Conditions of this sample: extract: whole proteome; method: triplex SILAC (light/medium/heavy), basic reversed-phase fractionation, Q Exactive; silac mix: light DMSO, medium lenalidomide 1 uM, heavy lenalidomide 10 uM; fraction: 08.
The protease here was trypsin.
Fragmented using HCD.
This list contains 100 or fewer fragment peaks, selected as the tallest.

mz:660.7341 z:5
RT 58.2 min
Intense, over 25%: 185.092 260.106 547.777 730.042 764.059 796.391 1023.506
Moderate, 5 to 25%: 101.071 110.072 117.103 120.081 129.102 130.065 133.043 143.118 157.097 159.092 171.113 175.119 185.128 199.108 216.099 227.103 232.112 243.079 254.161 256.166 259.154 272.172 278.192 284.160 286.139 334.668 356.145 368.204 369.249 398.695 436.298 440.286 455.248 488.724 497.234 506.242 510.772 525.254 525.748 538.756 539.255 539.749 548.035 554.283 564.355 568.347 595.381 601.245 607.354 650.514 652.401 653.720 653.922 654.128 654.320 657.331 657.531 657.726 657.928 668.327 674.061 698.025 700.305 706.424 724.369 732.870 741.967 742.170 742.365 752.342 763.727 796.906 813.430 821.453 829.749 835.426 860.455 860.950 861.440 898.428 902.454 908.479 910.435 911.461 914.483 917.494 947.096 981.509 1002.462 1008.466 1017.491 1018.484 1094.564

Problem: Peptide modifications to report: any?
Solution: No, none to report.

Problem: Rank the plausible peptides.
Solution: RPNWNQNTTPEELKQAEKDNFLEWRR (very strong)

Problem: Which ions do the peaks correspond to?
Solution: [(730.042, "y17+++"), (764.059, "y18+++ 13C"), (796.391, "b6"), (668.327, "b5"), (763.727, "y18+++"), (1094.564, "y17++"), (254.161, "b2"), (908.479, "y14-NH3++"), (159.092, "W immonium"), (910.435, "b7"), (368.204, "b3"), (510.772, "y7++"), (101.071, "Q immonium"), (120.081, "F immonium"), (554.283, "b4"), (657.726, "p-NH3^5 13C2"), (860.950, "y13++ 13C"), (497.234, "b8-H2O++"), (356.145, "internal PEE"), (860.455, "y13++"), (506.242, "b8++"), (657.331, "p-NH3^5"), (334.668, "b5++"), (981.509, "y15++"), (175.119, "y1"), (657.531, "p-NH3^5 13C"), (835.426, "y20+++"), (398.695, "b6++"), (657.928, "p-NH3^5 13C3"), (259.154, "y3++")]

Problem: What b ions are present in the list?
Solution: b2, b3, b4, b5, b6, b7 and b8.

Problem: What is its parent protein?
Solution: Large subunit GTPase 1 homolog (LSG1, Q9H089), residues 116 to 141.